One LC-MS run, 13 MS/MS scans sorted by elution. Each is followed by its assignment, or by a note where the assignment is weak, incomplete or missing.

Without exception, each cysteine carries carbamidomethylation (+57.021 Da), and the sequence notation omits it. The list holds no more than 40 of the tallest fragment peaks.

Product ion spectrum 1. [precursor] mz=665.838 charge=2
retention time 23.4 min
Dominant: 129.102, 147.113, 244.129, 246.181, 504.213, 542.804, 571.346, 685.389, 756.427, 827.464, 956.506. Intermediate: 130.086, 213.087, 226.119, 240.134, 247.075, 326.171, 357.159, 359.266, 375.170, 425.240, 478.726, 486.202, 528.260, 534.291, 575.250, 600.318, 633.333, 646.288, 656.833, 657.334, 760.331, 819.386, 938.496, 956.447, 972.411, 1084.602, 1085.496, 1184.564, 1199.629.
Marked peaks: 129.10 (y1-H2O), 130.09 (y1-NH3), 147.11 (y1), 213.09 (int. PD), 244.13 (int. DK), 246.18 (y2), 247.08 (b2), 326.17 (int. PDL), 357.16 (b3-H2O), 359.27 (y3), 375.17 (b3), 425.24 (int. PDLV), 486.20 (b4-H2O), 504.21 (b4), 534.29 (y10-NH3 2+), 542.80 (y10 2+), 571.35 (y5), 575.25 (b5), 600.32 (y11 2+), 646.29 (b6), 656.83 (parent-H2O 2+), 657.33 (parent-H2O 2+ M+1), 685.39 (y6), 756.43 (y7), 760.33 (b7), 827.46 (y8), 938.50 (y9-H2O), 956.51 (y9), 972.41 (b9), 1084.60 (y10), 1085.50 (b10), 1184.56 (b11), 1199.63 (y11)
Leading candidate: MDKEAANPDLVK
Certainty: very high, 99%
Chemical formula: C56H95N15O20S | Intensity explained: 92% | Cleavages seen: 10 of 11 | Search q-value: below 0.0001 | Protein: Translation initiation factor IF-2 (infB, A0AA86AJJ8) | Stretches of unproven order: P8-D9

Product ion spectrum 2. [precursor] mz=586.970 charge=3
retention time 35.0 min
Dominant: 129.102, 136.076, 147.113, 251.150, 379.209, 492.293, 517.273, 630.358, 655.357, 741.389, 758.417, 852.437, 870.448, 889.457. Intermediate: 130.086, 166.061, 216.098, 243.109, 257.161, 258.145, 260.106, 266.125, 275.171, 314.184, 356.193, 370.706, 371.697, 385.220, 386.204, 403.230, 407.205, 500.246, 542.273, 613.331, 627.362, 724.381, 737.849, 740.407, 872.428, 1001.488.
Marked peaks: 129.10 (y1-H2O), 130.09 (y1-NH3), 136.08 (Y immonium), 147.11 (y1), 216.10 (int. SQ), 243.11 (int. NQ), 251.15 (b2), 257.16 (y2-H2O), 258.15 (y2-NH3), 260.11 (int. QM), 266.13 (int. HQ), 275.17 (y2), 356.19 (int. QLN), 371.70 (b6 2+), 379.21 (b3), 385.22 (y3-H2O), 386.20 (y3-NH3), 403.23 (y3), 492.29 (b4), 500.25 (y4-NH3), 517.27 (y4), 542.27 (int. HQIY), 613.33 (y5-NH3), 627.36 (a5), 630.36 (y5), 655.36 (b5), 724.38 (b6-H2O), 741.39 (y6-NH3), 758.42 (y6), 852.44 (b7-H2O), 870.45 (b7), 872.43 (y7-NH3), 889.46 (y7), 1001.49 (b8)
Leading candidate: IHQIYSQMQLNQQK
Certainty: very high, 99%
Chemical formula: C76H123N23O23S | Intensity explained: 94% | Cleavages seen: 12 of 13 | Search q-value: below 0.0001 | Stretches of unproven order: I1-H2

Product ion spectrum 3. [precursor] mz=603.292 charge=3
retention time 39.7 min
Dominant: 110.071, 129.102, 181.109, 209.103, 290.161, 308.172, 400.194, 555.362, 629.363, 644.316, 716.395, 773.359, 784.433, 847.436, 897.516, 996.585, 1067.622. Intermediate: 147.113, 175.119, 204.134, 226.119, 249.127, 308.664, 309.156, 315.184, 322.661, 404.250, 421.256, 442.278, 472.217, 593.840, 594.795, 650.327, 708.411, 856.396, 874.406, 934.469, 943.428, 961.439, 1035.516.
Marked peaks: 129.10 (y1-H2O), 147.11 (y1), 249.13 (b4 2+), 322.66 (b5 2+), 644.32 (b5)
Leading candidate: DPQRFGVVEFDENQK
Certainty: low, 60%
Likely interfering peptide: HAVINDLPLGR, 2+, precursor 602.84. Ions: 175.12 (y1), 209.10 (b2), 308.17 (b3), 421.26 (b4), 442.28 (y4), 555.36 (y5), 650.33 (b6), 784.43 (y7), 897.52 (y8), 996.59 (y9), 1067.62 (y10)

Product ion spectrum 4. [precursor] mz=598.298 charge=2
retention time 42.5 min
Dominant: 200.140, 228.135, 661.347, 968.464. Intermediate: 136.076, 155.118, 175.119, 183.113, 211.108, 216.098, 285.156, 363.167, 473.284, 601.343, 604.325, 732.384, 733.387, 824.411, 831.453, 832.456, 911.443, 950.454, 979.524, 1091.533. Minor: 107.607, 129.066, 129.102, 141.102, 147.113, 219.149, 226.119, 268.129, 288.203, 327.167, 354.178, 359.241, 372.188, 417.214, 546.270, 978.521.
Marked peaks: 136.08 (Y immonium), 175.12 (y1), 200.14 (a2), 211.11 (b2-NH3), 228.14 (b2), 268.13 (b3-NH3), 285.16 (b3), 288.20 (y2), 354.18 (b4-H2O), 359.24 (y3), 372.19 (b4), 473.28 (y4), 604.33 (y5), 661.35 (y6), 824.41 (y7), 911.44 (y8), 950.45 (y9-H2O), 968.46 (y9)
Leading candidate: NLGSYGMNAIR
Certainty: very high, 99%
Chemical formula: C50H82N16O16S | Intensity explained: 70% | Cleavages seen: 9 of 10 | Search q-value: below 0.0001 | Stretches of unproven order: N1-L2

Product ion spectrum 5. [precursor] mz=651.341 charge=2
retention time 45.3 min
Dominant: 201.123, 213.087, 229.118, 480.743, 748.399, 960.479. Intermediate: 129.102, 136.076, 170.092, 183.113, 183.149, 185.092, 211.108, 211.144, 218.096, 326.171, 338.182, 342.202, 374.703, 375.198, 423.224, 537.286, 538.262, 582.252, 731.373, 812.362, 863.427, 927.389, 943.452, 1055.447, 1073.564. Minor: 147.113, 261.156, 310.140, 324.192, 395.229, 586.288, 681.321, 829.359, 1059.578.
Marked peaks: 129.10 (y1-H2O), 136.08 (Y immonium), 147.11 (y1), 183.15 (int. LP-CO), 185.09 (int. PD-CO), 201.12 (a2), 211.11 (b2-H2O), 211.14 (int. LP), 213.09 (int. PD), 229.12 (b2), 261.16 (y2), 310.14 (int. PDP), 324.19 (b3-H2O), 326.17 (int. LPD), 342.20 (b3), 374.70 (y6 2+), 375.20 (y3), 423.22 (int. LPDP), 480.74 (y8 2+), 537.29 (y9 2+), 538.26 (y4), 586.29 (int. PDPIY), 731.37 (y6-NH3), 748.40 (y6), 863.43 (y7), 943.45 (y8-NH3), 960.48 (y8), 1073.56 (y9)
Leading candidate: EVLPDPIYNNK
Certainty: very high, 99%
Chemical formula: C59H92N14O19 | Intensity explained: 87% | Cleavages seen: 8 of 10 | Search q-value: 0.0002 | Protein: Small ribosomal subunit protein uS7 (rpsG, A0AA86AK67) | Stretches of unproven order: E1-V2, P6-I7

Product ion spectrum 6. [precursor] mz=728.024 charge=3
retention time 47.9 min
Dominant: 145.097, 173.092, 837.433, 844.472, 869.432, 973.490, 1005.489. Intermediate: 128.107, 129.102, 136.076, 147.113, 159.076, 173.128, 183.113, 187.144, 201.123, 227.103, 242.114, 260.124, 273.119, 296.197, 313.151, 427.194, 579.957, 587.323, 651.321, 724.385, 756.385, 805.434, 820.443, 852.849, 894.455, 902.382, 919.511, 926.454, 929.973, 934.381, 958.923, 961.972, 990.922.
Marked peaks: 129.10 (y1-H2O), 136.08 (Y immonium), 145.10 (a2), 147.11 (y1), 159.08 (int. AS), 173.09 (b2), 227.10 (int. PE), 242.11 (b3-H2O), 260.12 (b3), 273.12 (int. SAN), 313.15 (b4-H2O), 427.19 (b5-H2O), 587.32 (y5-CH4SO), 651.32 (y5), 724.39 (y12-CH4SO 2+), 756.39 (y12 2+), 837.43 (y14-CH4SO 2+), 869.43 (y14 2+), 894.46 (y15-CH4SO 2+), 926.45 (y15 2+), 929.97 (y16-CH4SO 2+), 961.97 (y16 2+), 973.49 (y17-CH4SO 2+), 1005.49 (y17 2+)
Leading candidate: TASANPELEEAYRVPM[Oxidation]M[Oxidation]LK
Certainty: high, 90%
Chemical formula: C93H152N24O32S2 | Intensity explained: 73% | Cleavages seen: 7 of 18 | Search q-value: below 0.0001 | Protein: Fumarate reductase flavoprotein subunit (frdA, A0AA86AJI6) | Stretches of unproven order: T1-A2, P6-E7, L8-V14, P15-L18

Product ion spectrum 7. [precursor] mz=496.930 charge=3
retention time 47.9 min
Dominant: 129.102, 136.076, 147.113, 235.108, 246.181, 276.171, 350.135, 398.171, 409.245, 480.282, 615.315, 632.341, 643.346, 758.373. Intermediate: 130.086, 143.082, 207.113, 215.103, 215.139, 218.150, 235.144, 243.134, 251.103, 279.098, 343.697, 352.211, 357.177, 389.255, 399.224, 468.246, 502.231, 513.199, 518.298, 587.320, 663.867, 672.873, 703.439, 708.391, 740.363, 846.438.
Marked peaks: 129.10 (y1-H2O), 130.09 (y1-NH3), 136.08 (Y immonium), 147.11 (y1), 207.11 (int. YA-CO), 215.10 (int. VD), 215.14 (int. LE-CO), 235.11 (int. YA), 243.13 (int. LE), 246.18 (y2), 251.10 (int. DY-CO), 276.17 (b2), 279.10 (int. DY), 350.14 (int. DYA), 357.18 (int. LEN), 389.26 (b3), 398.17 (int. YAY), 409.25 (y3), 480.28 (y4), 513.20 (int. DYAY), 518.30 (b4), 615.32 (b5-NH3), 632.34 (b5), 643.35 (y5), 740.36 (y6-H2O), 758.37 (y6), 846.44 (b7)
Leading candidate: FKLENVDYAYVK
Certainty: very high, 99%
Chemical formula: C71H105N15O20 | Intensity explained: 86% | Cleavages seen: 10 of 11 | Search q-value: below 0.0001 | Stretches of unproven order: F1-K2

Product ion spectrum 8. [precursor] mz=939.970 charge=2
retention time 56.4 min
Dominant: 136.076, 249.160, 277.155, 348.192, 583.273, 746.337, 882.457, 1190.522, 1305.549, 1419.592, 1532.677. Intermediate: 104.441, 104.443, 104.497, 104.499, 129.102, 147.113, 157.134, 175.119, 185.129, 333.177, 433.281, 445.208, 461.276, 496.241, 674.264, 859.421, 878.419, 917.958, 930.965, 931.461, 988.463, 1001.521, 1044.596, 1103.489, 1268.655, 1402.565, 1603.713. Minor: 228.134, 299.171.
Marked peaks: 175.12 (y1), 445.21 (b4-H2O), 878.42 (b8), 882.46 (y16 2+), 930.97 (parent-H2O 2+), 931.46 (parent-NH3 2+), 1001.52 (y9), 1268.66 (y12-NH3)
Leading candidate: DVFTMGARPVANMNSLR
Certainty: low, 60%
Likely interfering peptide: YLAINDSDEIYSYGEK, 2+, precursor 940.43. Ions: 147.11 (y1), 277.16 (b2), 333.18 (y3), 348.19 (b3), 461.28 (b4), 496.24 (y4), 583.27 (y5), 746.34 (y6), 859.42 (y7), 988.46 (y8), 1103.49 (y9), 1190.52 (y10), 1305.55 (y11), 1419.59 (y12), 1532.68 (y13), 1603.71 (y14)

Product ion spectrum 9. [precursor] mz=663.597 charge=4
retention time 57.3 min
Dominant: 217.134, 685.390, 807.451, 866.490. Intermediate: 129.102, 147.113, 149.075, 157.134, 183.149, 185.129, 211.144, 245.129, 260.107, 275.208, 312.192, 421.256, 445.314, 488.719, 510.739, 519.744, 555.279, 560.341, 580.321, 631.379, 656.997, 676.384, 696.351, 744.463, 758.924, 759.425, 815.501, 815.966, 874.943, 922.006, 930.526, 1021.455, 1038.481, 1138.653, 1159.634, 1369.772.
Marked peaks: 129.10 (y1-H2O), 147.11 (y1), 157.13 (a2), 183.15 (int. PL-CO), 185.13 (b2), 211.14 (int. PL), 217.13 (int. PF-CO), 245.13 (int. PF), 275.21 (y2), 312.19 (int. PLT), 421.26 (b4), 445.31 (y4), 510.74 (b11-H2O 2+), 519.74 (b11 2+), 555.28 (int. PLTQD), 560.34 (y5), 580.32 (y11 2+), 631.38 (y6), 676.38 (y13-H2O 2+), 685.39 (y13 2+), 696.35 (b7), 744.46 (y7), 758.92 (y14 2+), 759.43 (y14 2+ M+1), 807.45 (y15 2+), 815.50 (y8), 930.53 (y9), 1021.46 (b11-NH3), 1038.48 (b11), 1159.63 (y11), 1369.77 (y13)
Leading candidate: AIVHAGM[Oxidation]GNGNPFPLTQDALADAVKK
Certainty: very high, 99%
Chemical formula: C116H187N33O36S | Intensity explained: 84% | Cleavages seen: 15 of 25 | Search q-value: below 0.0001 | Protein: L-asparagine amidohydrolase (ansA, A0AA86AQI4) | Stretches of unproven order: A1-I2, V3-H4, A5-M7, G8-N11, P14-L15, T16-Q17, A23-V24

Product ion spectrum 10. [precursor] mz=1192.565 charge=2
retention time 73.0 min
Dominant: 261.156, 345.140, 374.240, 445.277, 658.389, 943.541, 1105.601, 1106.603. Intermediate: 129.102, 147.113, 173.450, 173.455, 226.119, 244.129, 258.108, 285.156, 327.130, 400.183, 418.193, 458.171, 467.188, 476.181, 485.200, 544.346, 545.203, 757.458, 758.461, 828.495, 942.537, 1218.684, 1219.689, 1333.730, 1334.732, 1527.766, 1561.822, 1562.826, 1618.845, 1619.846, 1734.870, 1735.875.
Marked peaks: 129.10 (y1-H2O), 147.11 (y1), 244.13 (y2-NH3), 258.11 (b3-H2O), 261.16 (y2), 285.16 (int. NAV), 345.14 (b4-H2O), 374.24 (y3), 445.28 (y4), 476.18 (b5-H2O), 544.35 (y5), 658.39 (y6), 757.46 (y7), 828.50 (y8), 942.54 (y9), 1105.60 (y10), 1218.68 (y11)
Leading candidate: SSTSMSADGPMNLYNAVNVAINK
Certainty: very high, 99%
Chemical formula: C99H162N28O36S2 | Intensity explained: 58% | Cleavages seen: 11 of 22 | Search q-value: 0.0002 | Protein: L-asparagine amidohydrolase (ansA, A0AA86AQI4) | Stretches of unproven order: S1-N12

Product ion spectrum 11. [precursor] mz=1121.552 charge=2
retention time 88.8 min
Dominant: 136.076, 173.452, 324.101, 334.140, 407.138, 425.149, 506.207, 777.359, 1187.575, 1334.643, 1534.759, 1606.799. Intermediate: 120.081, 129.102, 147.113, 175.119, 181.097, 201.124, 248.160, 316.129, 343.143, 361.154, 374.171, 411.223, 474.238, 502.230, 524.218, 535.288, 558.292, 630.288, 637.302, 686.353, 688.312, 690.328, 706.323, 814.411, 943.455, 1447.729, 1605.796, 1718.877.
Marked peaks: 120.08 (F immonium), 129.10 (y1-H2O), 136.08 (Y immonium), 147.11 (y1), 201.12 (int. TV), 248.16 (y2), 324.10 (b2), 343.14 (int. CTV-H2O), 361.15 (int. CTV), 374.17 (int. PFE), 407.14 (b3-H2O), 411.22 (y3), 425.15 (b3), 474.24 (int. CTVL), 502.23 (int. PFEQ), 506.21 (b4-H2O), 524.22 (b4), 558.29 (y4), 630.29 (int. PFEQQ), 637.30 (b5), 686.35 (y5), 690.33 (b6-H2O), 777.36 (b7-H2O), 814.41 (y6), 943.46 (y7), 1187.58 (y9), 1334.64 (y10), 1447.73 (y11), 1534.76 (y12), 1605.80 (y13), 1606.80 (y13 M+1), 1718.88 (y14)
Leading candidate: YCTVLASIFPFEQQFYTK
Certainty: very high, 99%
Chemical formula: C107H152N22O29S | Intensity explained: 79% | Cleavages seen: 15 of 17 | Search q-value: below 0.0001 | Protein: Lipid-A-disaccharide synthase (lpxB, A0AA86AJS2) | Stretches of unproven order: Y1-C2, P10-F11

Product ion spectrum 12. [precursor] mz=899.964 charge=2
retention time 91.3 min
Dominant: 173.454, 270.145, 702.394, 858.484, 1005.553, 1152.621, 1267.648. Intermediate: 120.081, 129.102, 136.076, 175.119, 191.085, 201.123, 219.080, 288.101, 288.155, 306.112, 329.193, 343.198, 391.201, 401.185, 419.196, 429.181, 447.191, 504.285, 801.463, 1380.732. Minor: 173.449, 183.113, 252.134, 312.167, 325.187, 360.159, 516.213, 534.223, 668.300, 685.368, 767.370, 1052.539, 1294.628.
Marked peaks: 120.08 (F immonium), 136.08 (Y immonium), 175.12 (y1), 183.11 (b2-H2O), 191.09 (int. SM-CO), 201.12 (b2), 219.08 (int. SM), 270.15 (b3-H2O), 288.10 (int. SSM-H2O), 288.16 (b3), 306.11 (int. SSM), 312.17 (y3-NH3), 329.19 (y3), 360.16 (int. MLD), 391.20 (a4), 401.19 (b4-H2O), 419.20 (b4), 447.19 (int. SMLD), 685.37 (y6-NH3), 702.39 (y6), 801.46 (y7), 858.48 (y8), 1005.55 (y9), 1152.62 (y10), 1267.65 (y11), 1380.73 (y12)
Leading candidate: LSSMLDFFGVPYIGPR
Certainty: very high, 99%
Chemical formula: C85H127N19O22S | Intensity explained: 85% | Cleavages seen: 11 of 15 | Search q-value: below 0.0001 | Protein: D-alanine--D-alanine ligase (ddl, A0AA86DY36) | Stretches of unproven order: L1-S2, P11-I13, G14-P15

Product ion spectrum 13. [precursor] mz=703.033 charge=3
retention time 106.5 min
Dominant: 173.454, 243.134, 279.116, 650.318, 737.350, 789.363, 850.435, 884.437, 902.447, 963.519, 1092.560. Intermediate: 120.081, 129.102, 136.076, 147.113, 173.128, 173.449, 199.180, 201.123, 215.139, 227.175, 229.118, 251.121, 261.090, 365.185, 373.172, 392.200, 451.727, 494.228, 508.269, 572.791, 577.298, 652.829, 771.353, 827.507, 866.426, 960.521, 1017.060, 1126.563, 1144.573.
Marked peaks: 129.10 (y1-H2O), 147.11 (y1), 173.13 (int. SI-CO), 199.18 (int. LI-CO), 201.12 (int. SI), 215.14 (int. IT), 227.18 (int. LI), 229.12 (int. VE), 243.13 (int. EL), 365.19 (y3), 373.17 (int. SGVE), 494.23 (y4), 650.32 (y6), 737.35 (y7), 771.35 (b7-H2O), 789.36 (b7), 850.44 (y8), 884.44 (b8-H2O), 902.45 (b8), 963.52 (y9), 1092.56 (y10), 1126.56 (b10-H2O), 1144.57 (b10)
Leading candidate: QESITTELIEIISGVESMK
Certainty: very high, 99%
Chemical formula: C90H155N21O34S | Intensity explained: 74% | Cleavages seen: 10 of 18 | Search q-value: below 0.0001 | Stretches of unproven order: Q1-E7, G14-V15, S17-M18

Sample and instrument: Species in the dataset: Sulfurospirillum multivorans and Sulfurospirillum cavolei NBRC 109482. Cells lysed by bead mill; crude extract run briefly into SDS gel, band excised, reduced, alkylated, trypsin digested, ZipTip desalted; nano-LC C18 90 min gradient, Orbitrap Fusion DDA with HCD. Sample conditions: material: cells; extract: crude extract, short SDS gel cleanup. Enzymatic digestion was performed using trypsin. Measured on Orbitrap Fusion (HCD).